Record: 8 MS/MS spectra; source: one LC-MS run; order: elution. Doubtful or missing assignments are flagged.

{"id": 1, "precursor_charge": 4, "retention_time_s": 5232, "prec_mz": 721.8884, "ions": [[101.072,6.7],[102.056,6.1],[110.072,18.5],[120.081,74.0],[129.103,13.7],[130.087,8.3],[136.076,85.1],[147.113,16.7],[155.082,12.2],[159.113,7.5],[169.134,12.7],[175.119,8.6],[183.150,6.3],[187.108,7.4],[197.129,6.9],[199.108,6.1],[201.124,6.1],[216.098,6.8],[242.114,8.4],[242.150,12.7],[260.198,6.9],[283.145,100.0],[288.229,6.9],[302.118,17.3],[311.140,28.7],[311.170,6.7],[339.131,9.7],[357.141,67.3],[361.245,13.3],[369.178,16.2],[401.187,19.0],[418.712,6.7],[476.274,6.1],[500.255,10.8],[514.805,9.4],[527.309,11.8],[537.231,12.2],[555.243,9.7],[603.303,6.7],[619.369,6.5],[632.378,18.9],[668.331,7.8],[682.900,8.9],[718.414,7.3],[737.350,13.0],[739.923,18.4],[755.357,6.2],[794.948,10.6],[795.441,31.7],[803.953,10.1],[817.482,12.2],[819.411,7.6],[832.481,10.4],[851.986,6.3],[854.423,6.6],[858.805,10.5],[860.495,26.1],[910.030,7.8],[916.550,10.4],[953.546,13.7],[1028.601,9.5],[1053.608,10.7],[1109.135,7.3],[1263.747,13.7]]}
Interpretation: YFPGSDPTLSVLQNTPIHVVK(gg)DTLK as its M+1 isotope
Certainty: 99%
Theoretical neutral mass: 2882.5178 Da; Bonds covered: 17 of 24; Precursor neutral mass: 2883.524 Da (M+1 peak); Order taken from the database: Y1-F2, P3-D6, P7-L9, P16-I17
Annotation: 147.113 y1 | 260.198 y2 | 361.245 y3 | 476.274 y4 | 718.414 y5 | 817.482 y6 | 916.550 y7 | 1053.608 y8 | 527.309 y8 2+ | 1263.747 y10 | 632.378 y10 2+ | 682.900 y11 2+ | 739.923 y12 2+ | 803.953 y13 2+ | 860.495 y14 2+ | 910.030 y15 2+ | 953.546 y16 2+ | 1109.135 y19 2+ | 311.140 b2 | 129.103 y1-H2O | 130.087 y1-NH3 | 794.948 y13-H2O 2+ | 795.441 y13-NH3 2+ | 851.986 y14-NH3 2+ | 283.145 a2 | 155.082 internal PG | 159.113 internal SV-CO | 187.108 internal SV | 199.108 internal PT | 201.124 internal LS | 216.098 internal NT | 242.114 internal PGS | 242.150 internal LQ | 357.141 internal PGSD | 555.243 internal PGSDPT | 101.072 imm(Q) | 110.072 imm(H) | 120.081 imm(F) | 136.076 imm(Y)

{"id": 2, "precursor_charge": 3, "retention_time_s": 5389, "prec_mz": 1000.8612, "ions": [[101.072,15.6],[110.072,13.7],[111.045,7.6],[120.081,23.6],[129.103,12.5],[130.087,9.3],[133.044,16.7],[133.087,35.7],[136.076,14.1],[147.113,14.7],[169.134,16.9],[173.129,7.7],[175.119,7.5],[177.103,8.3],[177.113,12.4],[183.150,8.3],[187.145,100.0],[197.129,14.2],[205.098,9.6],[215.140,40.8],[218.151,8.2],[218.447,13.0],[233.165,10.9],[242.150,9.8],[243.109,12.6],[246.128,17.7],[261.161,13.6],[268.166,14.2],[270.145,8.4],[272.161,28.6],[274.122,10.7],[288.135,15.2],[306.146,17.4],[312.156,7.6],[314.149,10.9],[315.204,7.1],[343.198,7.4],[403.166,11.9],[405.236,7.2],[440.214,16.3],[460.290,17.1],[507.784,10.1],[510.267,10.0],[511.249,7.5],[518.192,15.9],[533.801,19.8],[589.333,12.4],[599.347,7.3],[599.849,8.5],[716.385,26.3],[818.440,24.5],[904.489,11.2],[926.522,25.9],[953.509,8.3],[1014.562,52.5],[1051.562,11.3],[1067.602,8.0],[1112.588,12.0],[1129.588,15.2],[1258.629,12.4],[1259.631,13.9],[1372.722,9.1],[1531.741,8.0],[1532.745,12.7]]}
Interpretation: TLGANAQTLTLLATVC(cam)LEDPVTQEK(gg)AK as its M+1 isotope
Certainty: 90%
Theoretical neutral mass: 2998.5645 Da; Bonds covered: 12 of 26; Precursor neutral mass: 2999.562 Da (M+1 peak); Order taken from the database: T1-L2, N5-V15, C16-L17, P20-V21, T22-Q23
Annotation: 147.113 y1 | 218.151 y2 | 460.290 y3 | 589.333 y4 | 818.440 y6 | 1014.562 y8 | 507.784 y8 2+ | 1129.588 y9 | 1258.629 y10 | 1531.741 y12 | 215.140 b2 | 272.161 b3 | 343.198 b4 | 129.103 y1-H2O | 130.087 y1-NH3 | 197.129 b2-H2O | 440.214 b5-NH3 | 510.267 b6-H2O | 511.249 b6-NH3 | 953.509 b10-H2O | 187.145 a2 | 315.204 a4 | 242.150 internal LGA | 243.109 internal GAN | 246.128 internal C(cam)L-CO | 274.122 internal C(cam)L | 312.156 internal DPV | 314.149 internal NAQ | 403.166 internal C(cam)LE | 518.192 internal C(cam)LED | 101.072 imm(Q) | 133.044 imm(C(cam)) | 1259.631 y10 isotope | 1532.745 y12 isotope

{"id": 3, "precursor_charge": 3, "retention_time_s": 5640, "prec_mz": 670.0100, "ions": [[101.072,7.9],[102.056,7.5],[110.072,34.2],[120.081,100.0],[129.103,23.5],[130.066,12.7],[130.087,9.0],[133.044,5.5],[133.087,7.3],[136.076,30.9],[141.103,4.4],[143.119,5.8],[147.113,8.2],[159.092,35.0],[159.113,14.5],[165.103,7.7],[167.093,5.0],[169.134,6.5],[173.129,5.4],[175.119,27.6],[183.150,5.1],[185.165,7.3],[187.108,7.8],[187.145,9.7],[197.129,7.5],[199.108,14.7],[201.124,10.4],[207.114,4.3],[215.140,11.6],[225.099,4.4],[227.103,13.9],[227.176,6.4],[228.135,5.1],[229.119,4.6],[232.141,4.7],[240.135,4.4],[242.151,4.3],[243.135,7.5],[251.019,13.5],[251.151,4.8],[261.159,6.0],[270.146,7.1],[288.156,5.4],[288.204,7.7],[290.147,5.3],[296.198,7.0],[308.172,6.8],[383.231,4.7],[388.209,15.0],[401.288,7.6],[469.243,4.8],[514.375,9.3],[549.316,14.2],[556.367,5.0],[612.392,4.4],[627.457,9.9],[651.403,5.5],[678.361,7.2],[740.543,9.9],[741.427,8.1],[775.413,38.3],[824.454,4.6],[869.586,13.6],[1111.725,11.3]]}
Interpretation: SVTLLEVC(cam)GSWPEGFGLR as its M+1 isotope
Certainty: 90%
Theoretical neutral mass: 2005.9931 Da; Bonds covered: 7 of 17; Precursor neutral mass: 2007.008 Da (M+1 peak); Order taken from the database: S1-V2, L4-W11, G14-G16
Annotation: 175.119 y1 | 288.204 y2 | 549.316 y5 | 678.361 y6 | 775.413 y7 | 388.209 y7 2+ | 187.108 b2 | 288.156 b3 | 270.146 b3-H2O | 383.231 b4-H2O | 159.113 a2 | 102.056 imm(E) | 120.081 imm(F) | 133.044 imm(C(cam)) | 159.092 imm(W)

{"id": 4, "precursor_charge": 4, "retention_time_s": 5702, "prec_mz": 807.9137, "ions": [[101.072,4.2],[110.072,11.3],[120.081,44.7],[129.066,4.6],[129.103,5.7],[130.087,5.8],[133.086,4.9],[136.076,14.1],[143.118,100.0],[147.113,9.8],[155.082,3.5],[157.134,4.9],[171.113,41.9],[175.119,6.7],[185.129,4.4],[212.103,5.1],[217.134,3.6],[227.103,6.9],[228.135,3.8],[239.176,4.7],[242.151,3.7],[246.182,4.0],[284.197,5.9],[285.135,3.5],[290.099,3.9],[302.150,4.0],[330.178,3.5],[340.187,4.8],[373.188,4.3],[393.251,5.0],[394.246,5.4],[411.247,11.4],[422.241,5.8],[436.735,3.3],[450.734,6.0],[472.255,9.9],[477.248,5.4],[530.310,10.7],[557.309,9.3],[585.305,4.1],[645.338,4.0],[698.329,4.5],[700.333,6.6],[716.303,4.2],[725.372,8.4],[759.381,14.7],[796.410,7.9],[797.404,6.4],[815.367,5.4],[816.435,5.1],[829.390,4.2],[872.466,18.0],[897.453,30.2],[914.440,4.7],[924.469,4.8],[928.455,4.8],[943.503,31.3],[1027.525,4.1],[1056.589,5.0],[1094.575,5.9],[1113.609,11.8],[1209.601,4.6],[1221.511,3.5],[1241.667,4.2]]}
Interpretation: VPVPNEAC(cam)AYLFTPEWLQGINKDRPTGR
Certainty: 60%
Precursor neutral mass: 3227.626 Da
Annotation: 175.119 y1 | 943.503 y8 | 472.255 y8 2+ | 1056.589 y9 | 1113.609 y10 | 557.309 y10 2+ | 1241.667 y11 | 393.251 b4 | 101.072 imm(Q) | 120.081 imm(F) | 136.076 imm(Y)

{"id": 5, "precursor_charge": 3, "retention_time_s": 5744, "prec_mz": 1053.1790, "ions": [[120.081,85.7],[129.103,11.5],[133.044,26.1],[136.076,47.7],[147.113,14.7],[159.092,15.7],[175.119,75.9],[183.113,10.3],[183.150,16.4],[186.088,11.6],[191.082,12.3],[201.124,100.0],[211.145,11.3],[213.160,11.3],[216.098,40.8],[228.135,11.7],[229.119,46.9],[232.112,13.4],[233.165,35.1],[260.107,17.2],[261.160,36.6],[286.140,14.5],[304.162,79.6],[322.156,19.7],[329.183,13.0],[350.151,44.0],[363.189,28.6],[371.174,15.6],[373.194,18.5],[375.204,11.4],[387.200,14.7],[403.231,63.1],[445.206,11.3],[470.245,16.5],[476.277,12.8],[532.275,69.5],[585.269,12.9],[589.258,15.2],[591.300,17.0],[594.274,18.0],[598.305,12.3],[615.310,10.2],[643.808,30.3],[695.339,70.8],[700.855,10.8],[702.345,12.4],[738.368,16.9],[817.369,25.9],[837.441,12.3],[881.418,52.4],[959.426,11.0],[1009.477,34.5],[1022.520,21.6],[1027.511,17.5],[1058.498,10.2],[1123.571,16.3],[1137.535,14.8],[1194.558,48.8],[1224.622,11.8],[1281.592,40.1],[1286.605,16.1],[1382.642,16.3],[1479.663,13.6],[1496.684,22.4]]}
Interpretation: DIGSK(gg)SDPLC(cam)VLFLNTSGQQWYEVER as its M+2 isotope
Certainty: 99%
Theoretical neutral mass: 3154.5030 Da; Bonds covered: 20 of 25; Precursor neutral mass: 3156.515 Da (M+2 peak); Order taken from the database: D1-I2, S4-K5, P8-L9, L12-L14
Annotation: 175.119 y1 | 304.162 y2 | 403.231 y3 | 532.275 y4 | 695.339 y5 | 881.418 y6 | 1009.477 y7 | 1137.535 y8 | 1194.558 y9 | 1281.592 y10 | 1382.642 y11 | 1496.684 y12 | 229.119 b2 | 286.140 b3 | 615.310 b5 | 702.345 b6 | 817.369 b7 | 1027.511 b9 | 594.274 b10 2+ | 1286.605 b11 | 643.808 b11 2+ | 1479.663 y12-NH3 | 585.269 b10-H2O 2+ | 201.124 a2 | 183.150 internal PL-CO | 186.088 internal GQ | 211.145 internal PL | 213.160 internal VL | 216.098 internal NT | 228.135 internal LN | 232.112 internal C(cam)V-CO | 233.165 internal LF-CO | 260.107 internal C(cam)V | 261.160 internal LF | 322.156 internal WY-CO | 329.183 internal LNT | 350.151 internal WY | 371.174 internal PLC(cam) | 373.194 internal LC(cam)V | 375.204 internal FLN | 387.200 internal GSK(gg) | 445.206 internal K(gg)SD | 470.245 internal PLC(cam)V | 120.081 imm(F) | 133.044 imm(C(cam)) | 136.076 imm(Y) | 159.092 imm(W)

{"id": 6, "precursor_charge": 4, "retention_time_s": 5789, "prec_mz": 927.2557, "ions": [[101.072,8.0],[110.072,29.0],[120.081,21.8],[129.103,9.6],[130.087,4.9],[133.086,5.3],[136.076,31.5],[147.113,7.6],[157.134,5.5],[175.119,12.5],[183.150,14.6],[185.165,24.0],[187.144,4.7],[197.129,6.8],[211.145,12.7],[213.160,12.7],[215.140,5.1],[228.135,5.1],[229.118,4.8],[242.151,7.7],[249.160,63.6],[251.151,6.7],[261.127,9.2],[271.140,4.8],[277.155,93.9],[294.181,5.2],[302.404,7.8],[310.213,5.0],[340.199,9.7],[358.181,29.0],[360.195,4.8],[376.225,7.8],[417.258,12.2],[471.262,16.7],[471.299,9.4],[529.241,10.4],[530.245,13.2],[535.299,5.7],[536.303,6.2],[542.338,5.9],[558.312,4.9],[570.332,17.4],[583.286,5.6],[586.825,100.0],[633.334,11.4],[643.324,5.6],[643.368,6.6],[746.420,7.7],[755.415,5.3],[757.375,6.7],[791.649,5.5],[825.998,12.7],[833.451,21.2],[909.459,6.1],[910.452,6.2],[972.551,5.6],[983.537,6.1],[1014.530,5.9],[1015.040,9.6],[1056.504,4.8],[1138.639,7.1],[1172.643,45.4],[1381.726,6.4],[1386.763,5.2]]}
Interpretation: IYVPLM(ox)LVNAADDPLVHESLLTIPK(gg)SLSEK(gg)R
Certainty: 35%
Precursor neutral mass: 3704.994 Da
Annotation: 175.119 y1 | 417.258 y2 | 633.334 y4 | 746.420 y5 | 833.451 y6 | 1172.643 y8 | 586.825 y8 2+ | 643.368 y9 2+ | 1386.763 y10 | 983.537 y15 2+ | 277.155 b2 | 376.225 b3 | 249.160 a2 | 183.150 internal PL-CO | 185.165 internal LV-CO | 187.144 internal LT-CO | 197.129 internal VP | 211.145 internal PL | 213.160 internal LV | 215.140 internal LT | 261.127 internal LM(ox) | 310.213 internal VPL | 340.199 internal PK(gg) | 358.181 internal PLM(ox) | 360.195 internal YVP | 471.262 internal PLM(ox)L | 570.332 internal PLM(ox)LV | 110.072 imm(H) | 136.076 imm(Y)

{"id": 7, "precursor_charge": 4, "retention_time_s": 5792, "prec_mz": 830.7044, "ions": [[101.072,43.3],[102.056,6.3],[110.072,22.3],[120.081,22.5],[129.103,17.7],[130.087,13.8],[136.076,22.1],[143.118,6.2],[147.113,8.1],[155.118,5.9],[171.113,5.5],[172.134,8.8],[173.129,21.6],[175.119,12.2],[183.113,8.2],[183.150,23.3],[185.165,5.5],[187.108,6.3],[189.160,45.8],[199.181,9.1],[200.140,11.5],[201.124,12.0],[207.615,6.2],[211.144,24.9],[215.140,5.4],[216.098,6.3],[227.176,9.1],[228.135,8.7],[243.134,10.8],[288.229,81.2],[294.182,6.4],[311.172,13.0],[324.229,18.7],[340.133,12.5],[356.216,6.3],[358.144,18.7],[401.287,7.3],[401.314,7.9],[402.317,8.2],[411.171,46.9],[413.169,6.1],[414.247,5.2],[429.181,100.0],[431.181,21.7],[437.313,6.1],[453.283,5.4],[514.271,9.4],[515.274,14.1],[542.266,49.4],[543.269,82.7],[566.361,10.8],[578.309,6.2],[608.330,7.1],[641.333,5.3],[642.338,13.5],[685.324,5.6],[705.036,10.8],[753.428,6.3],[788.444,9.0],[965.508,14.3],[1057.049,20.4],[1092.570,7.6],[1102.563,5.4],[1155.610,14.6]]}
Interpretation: LSQPILLELEAPLK(gg)IC(cam)GDIHGQYTDLLR
Certainty: 90%
Theoretical neutral mass: 3318.7646 Da; Precursor mass error: +7.2 ppm; Bonds covered: 8 of 27; Precursor neutral mass: 3318.788 Da; Cleavage: one end was not made by the enzyme; Order taken from the database: L1-S2, Q3-E10, P12-D18, G21-D25
Annotation: 175.119 y1 | 401.287 y3 | 965.508 y8 | 1102.563 y9 | 608.330 y10 2+ | 1057.049 y17 2+ | 705.036 y17 3+ | 1092.570 y18 2+ | 201.124 b2 | 543.269 y9-NH3 2+ | 183.113 b2-H2O | 311.172 b3-H2O | 173.129 a2 | 324.229 internal PIL | 356.216 internal LLE | 437.313 internal PILL | 453.283 internal PLK(gg) | 101.072 imm(Q) | 102.056 imm(E) | 110.072 imm(H) | 136.076 imm(Y)

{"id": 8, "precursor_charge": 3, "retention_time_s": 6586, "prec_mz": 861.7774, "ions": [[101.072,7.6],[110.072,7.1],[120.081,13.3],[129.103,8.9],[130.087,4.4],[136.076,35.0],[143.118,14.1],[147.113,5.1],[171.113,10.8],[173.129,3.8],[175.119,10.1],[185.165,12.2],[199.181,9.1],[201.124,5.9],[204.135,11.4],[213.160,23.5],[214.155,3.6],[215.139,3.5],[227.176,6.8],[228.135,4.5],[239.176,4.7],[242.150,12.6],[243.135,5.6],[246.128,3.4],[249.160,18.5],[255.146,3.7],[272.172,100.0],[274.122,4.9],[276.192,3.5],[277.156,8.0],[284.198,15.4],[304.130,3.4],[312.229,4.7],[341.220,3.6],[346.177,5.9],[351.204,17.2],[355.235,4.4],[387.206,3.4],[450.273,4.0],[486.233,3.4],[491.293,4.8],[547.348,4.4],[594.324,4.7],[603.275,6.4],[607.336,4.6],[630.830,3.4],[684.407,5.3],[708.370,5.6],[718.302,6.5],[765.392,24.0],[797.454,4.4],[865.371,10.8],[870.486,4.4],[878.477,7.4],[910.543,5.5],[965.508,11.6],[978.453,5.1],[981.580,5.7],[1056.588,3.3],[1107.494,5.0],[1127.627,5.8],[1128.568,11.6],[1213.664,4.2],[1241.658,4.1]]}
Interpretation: YIDQK(gg)FVLQLLELFDSEDPR as its M+1 isotope
Certainty: 85%
Theoretical neutral mass: 2581.3064 Da; Bonds covered: 8 of 19; Precursor neutral mass: 2582.310 Da (M+1 peak); Order taken from the database: Y1-I2, D3-L11, S16-D18
Annotation: 175.119 y1 | 272.172 y2 | 603.275 y5 | 718.302 y6 | 865.371 y7 | 978.453 y8 | 1107.494 y9 | 277.156 b2 | 255.146 y2-NH3 | 249.160 a2 | 341.220 internal VLQ | 355.235 internal LQL | 486.233 internal DQK(gg) | 101.072 imm(Q) | 120.081 imm(F) | 136.076 imm(Y)

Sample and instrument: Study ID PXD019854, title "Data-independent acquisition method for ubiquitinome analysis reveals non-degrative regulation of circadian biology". Sample origin: Homo sapiens. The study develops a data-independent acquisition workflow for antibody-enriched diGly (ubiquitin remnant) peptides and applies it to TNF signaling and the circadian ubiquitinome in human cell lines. Sample conditions: strain: U2OS; material: cells; treatment: MG132 (proteasome inhibitor); dose: 10 µM; time: 4 h; medium: DMEM with 10% fetal bovine serum; extract: diGly (K-ε-GG) antibody enrichment; fraction: pool P1. The peptides result from digestion with trypsin. The fragmentation method was HCD, and the measurements were made on Q Exactive.